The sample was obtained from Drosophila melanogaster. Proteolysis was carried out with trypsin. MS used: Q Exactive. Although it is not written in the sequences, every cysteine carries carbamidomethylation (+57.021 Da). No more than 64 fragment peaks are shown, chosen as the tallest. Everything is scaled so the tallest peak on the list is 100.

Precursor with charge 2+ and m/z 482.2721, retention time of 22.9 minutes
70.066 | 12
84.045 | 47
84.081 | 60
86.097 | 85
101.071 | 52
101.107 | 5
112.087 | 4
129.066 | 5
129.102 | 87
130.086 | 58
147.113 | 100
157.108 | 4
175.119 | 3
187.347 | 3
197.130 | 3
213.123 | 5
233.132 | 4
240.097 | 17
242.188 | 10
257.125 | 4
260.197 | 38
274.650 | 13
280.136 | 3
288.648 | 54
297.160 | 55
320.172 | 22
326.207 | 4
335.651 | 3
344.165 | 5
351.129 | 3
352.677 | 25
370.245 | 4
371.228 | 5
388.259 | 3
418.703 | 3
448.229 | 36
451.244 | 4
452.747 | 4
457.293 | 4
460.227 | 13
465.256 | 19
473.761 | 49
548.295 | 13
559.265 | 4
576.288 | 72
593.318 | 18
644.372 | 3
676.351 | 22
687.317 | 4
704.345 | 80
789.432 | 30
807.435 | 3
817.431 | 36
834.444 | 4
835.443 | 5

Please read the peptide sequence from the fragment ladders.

The neutral mass calculated from the precursor m/z 482.2721 and charge 2+ is 962.530 Da.

y ladder from the C-terminus, baseline water + proton = 19.018:
y1 147.113: +128.095 = K
y2 260.197: +113.084 = L/I
y3 388.259: +128.062 = Q
y5 644.372: +256.113 = maybe Q + Q
y6 807.435: +163.063 = Y
What remains between the final y ion and the whole peptide (MH+)? 156.10 = R

b ladder as read from the N-terminus, with a proton (1.007) as the base:
b2 320.172: +319.165 = possibly R + Y (order not shown)
b3 448.229: +128.057 = Q
b4 576.288: +128.059 = Q
b5 704.345: +128.057 = Q
b6 817.431: +113.086 = L/I
The gap from the last b ion to the whole peptide (MH+, less water) is 128.10, which corresponds to K

The spectrum is assigned to RYQQQLK, calculated mass 962.530 Da. These steps cannot tell L from I.

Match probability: 99%
Ion assignments:
y1+: 147.113
y2+: 260.197
y3+: 388.259
y5+: 644.372
y6+: 807.435
b2+: 320.172
b3+: 448.229
b4+: 576.288
b4++: 288.648
b5+: 704.345
b5++: 352.677
b6+: 817.431
y1-H2O+: 129.102
y1-NH3+: 130.086
y2-H2O+: 242.188
y3-H2O+: 370.245
y3-NH3+: 371.228
b4-NH3+: 559.265
b4-NH3++: 280.136
b5-NH3+: 687.317
b5-NH3++: 344.165
a4+: 548.295
a5+: 676.351
a6+: 789.432
p-NH3++: 473.761
int. QQ: 257.125
Imm-Q-NH3: 84.045
Imm-K-NH3: 84.081
Imm-L/I: 86.097
Imm-Q: 101.071
Imm-K: 101.107
Imm-R-NH3: 112.087